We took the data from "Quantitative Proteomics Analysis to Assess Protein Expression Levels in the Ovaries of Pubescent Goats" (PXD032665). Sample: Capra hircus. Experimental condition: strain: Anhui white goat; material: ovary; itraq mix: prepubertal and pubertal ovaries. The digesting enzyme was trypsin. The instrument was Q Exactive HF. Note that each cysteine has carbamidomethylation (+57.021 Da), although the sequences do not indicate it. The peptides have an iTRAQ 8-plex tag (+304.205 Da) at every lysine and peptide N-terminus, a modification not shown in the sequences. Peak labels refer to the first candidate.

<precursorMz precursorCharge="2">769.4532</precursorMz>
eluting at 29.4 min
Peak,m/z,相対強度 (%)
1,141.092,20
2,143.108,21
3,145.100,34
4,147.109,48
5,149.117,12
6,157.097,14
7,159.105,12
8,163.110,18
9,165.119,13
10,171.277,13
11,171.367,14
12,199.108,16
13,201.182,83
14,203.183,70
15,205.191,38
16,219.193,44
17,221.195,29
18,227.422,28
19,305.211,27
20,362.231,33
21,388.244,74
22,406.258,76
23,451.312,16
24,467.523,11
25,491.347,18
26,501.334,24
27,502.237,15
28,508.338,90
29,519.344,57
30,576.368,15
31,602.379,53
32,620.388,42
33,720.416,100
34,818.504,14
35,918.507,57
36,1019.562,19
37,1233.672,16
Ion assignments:
451.31  y1
508.34  y2
720.42  y4
918.51  y6
1019.56  y7
406.26  b1
519.34  b2
620.39  b3
501.33  b2-H2O
602.38  b3-H2O
491.35  a2
199.11  int(TP)
305.21  whole tag
Best hit: TLTPTPDGK [firm, 99%]
Mass error: -3.5 ppm | Share of listed intensity explained: 46% | Bonds covered: 6 of 8 | Precursor neutral mass: 1536.892 Da | Order taken from the database: P4-T5, P6-D7